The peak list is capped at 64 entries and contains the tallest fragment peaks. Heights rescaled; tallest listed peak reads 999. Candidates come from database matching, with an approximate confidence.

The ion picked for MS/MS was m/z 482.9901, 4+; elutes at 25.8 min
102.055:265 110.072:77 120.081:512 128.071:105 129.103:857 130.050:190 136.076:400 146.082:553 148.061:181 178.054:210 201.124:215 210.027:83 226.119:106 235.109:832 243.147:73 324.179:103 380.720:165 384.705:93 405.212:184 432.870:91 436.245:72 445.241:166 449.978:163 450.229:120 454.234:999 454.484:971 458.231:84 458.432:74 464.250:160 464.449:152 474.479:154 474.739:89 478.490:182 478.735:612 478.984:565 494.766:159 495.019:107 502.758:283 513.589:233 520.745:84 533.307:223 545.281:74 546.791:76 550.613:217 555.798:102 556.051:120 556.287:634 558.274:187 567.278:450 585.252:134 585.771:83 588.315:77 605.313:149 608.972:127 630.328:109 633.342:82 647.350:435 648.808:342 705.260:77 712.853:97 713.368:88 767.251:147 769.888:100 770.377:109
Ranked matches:
- DFKNKYEDEINKRTE: near certain, 99%
Chemical formula: C83H129N23O30 | Monoisotopic mass: 1927.9276 Da | Intensity explained: 67% | Backbone bonds with an ion: 13 of 14 | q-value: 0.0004 | Source protein: Keratin, type II cytoskeletal 8 (KRT8, P05787) | Taxon: Homo sapiens | Measured neutral mass: 1927.931 Da
Fragment assignments:
102.055,imm(E)
120.081,imm(F)
130.050,y1-H2O
136.076,imm(Y)
148.061,y1
235.109,a2
243.147,int. KN
324.179,y5²⁺
380.720,y6²⁺
405.212,y3
432.870,y10³⁺
445.241,y7²⁺
454.234,y14⁴⁺
454.484,y14⁴⁺ M+1
478.490,p-H2O⁴⁺
478.735,p-NH3⁴⁺
478.984,p-NH3⁴⁺ M+1
502.758,y8²⁺
513.589,y12³⁺
520.745,b8²⁺
533.307,y4
556.287,y13³⁺
558.274,y9-H2O²⁺
567.278,y9²⁺
585.252,b9²⁺
605.313,y14³⁺
630.328,y5-NH3
633.342,b5
647.350,y5
648.808,y10²⁺
712.853,y11²⁺
769.888,y12²⁺

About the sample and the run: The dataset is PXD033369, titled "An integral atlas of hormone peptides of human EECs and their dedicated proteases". This sample is of Homo sapiens origin. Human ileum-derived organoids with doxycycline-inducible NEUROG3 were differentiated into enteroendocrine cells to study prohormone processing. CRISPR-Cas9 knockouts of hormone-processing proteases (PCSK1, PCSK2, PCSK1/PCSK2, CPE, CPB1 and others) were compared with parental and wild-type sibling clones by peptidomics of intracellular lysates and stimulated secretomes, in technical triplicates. The sample: genotype: wild type. Peptides analyzed as is, no protease digest. Instrument used: Orbitrap Exploris 480.